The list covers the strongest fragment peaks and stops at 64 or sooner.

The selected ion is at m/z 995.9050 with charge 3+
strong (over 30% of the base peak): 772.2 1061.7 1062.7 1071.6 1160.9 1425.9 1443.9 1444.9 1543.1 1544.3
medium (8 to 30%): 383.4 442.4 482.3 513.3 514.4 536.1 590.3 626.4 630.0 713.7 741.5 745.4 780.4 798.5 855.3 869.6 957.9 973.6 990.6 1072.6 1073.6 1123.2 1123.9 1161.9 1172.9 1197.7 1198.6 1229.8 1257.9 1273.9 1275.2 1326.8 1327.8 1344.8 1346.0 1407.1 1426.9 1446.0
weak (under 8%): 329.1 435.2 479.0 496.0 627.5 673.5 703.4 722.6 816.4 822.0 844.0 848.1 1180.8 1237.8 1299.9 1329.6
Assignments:
  772.2 y14++
  1443.9 b12
  1061.7 y9
  1543.1 y14
  1444.9 b12 13C
  1071.6 b9
  1062.7 y9 13C
  1160.9 y10
  1425.9 b12-H2O
  990.6 y8
  626.4 b4 or y5-NH3
  741.5 b5
  1161.9 y10 13C
  1273.9 y11
  1426.9 b12-H2O 13C
  1326.8 b11-H2O or y12-H2O
  513.3 b3
  798.5 b6
  1072.6 b9 13C
  973.6 y8-NH3
  869.6 b7
  1257.9 b10
  1344.8 y12 or b11
  383.4 y3-H2O
  442.4 b2
  1123.2 y21++
  1229.8 a10
  780.4 y6
  496.0 y8++
  1180.8 y22++
  848.1 b15-H2O++
  1329.6 y25++
  722.6 b12++
  479.0 b8++
  329.1 b1
Ranking:
  (tmt)-VLALN(deam)GASDWSVPTALVAPLHELLLR | 98%
Chemical formula: C135[13C]4H226N33[15N]O38
Theoretical neutral mass: 2984.6902 Da
Bonds covered: 16 of 25
Protein match: Uncharacterized protein (PAPYR_6508, A0ABQ8UHC5)
Protein positions: 310-335
Organism: Paratrimastix pyriformis
Neutral mass: 2984.693 Da

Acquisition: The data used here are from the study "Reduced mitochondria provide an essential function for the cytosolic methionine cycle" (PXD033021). Organism(s): Paratrimastix pyriformis. Recorded for this sample: material: cells; tmt channels: differential centrifugation subcellular fractions (LOPIT). Proteins were proteolysed with trypsin. The fragmentation method was CID, and the measurements were made on Orbitrap Fusion. Fragment masses are of low resolution, good to about 0.5 m/z.